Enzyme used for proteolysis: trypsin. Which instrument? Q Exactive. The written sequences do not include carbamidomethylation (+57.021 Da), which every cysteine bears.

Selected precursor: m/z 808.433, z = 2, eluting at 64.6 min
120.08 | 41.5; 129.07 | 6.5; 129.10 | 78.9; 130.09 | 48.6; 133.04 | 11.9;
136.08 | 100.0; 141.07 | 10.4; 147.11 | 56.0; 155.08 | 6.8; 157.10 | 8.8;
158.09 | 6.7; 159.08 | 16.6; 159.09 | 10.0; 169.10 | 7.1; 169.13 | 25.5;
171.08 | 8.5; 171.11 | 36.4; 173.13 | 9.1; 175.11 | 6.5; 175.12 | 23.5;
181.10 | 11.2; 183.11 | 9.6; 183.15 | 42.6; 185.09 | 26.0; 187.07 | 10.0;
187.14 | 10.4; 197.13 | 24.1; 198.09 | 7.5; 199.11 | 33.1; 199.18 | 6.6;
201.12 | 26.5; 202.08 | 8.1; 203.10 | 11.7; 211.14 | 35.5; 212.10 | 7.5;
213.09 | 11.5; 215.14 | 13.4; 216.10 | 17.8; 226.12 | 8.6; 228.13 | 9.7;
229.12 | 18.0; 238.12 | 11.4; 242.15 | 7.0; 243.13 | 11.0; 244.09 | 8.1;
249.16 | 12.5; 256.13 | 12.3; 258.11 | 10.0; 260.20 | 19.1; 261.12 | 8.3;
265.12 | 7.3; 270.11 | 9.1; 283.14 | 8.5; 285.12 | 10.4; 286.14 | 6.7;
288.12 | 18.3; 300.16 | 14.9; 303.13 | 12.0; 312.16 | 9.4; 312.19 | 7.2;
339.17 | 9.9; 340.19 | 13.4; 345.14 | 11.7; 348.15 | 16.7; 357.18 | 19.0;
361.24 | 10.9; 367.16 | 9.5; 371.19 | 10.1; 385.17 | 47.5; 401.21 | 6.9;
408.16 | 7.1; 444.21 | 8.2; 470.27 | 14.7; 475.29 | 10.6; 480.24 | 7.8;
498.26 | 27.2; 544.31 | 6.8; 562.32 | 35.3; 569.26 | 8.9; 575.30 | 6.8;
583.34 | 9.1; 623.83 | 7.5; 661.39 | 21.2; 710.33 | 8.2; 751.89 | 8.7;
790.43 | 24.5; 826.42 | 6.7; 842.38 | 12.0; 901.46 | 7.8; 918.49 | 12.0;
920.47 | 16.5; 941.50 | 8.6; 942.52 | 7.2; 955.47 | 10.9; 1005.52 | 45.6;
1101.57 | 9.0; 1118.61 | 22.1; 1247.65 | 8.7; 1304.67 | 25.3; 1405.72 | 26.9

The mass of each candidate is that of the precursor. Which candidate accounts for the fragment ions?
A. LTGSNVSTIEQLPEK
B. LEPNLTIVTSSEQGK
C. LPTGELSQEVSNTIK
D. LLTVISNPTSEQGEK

C fits best. b and y ion matches: 3 for A, 4 for B, 18 for C and 2 for D.

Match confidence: 0.99
Peak assignments:
y(1)-H2O: 129.10
y(1)-NH3: 130.09
y(1): 147.11
a(2): 183.15
b(2): 211.14
int(PTG-H2O): 238.12
int(PTG): 256.13
y(2): 260.20
int(TGE-H2O): 270.11
int(SNT-H2O): 285.12
int(TGE): 288.12
int(GEL): 300.16
int(SNT): 303.13
b(3): 312.19
int(QEV-H2O): 339.17
int(SQE): 345.14
int(QEV): 357.18
y(3): 361.24
int(PTGE): 385.17
int(TGEL): 401.21
int(SQEV): 444.21
y(4): 475.29
b(5)-H2O: 480.24
b(5): 498.26
y(5)-H2O: 544.31
y(5): 562.32
y(6): 661.39
y(14)^2: 751.89
y(7): 790.43
y(8)-NH3: 901.46
y(8): 918.49
b(9): 955.47
y(9): 1005.52
y(10): 1118.61
y(11): 1247.65
y(12): 1304.67
y(13): 1405.72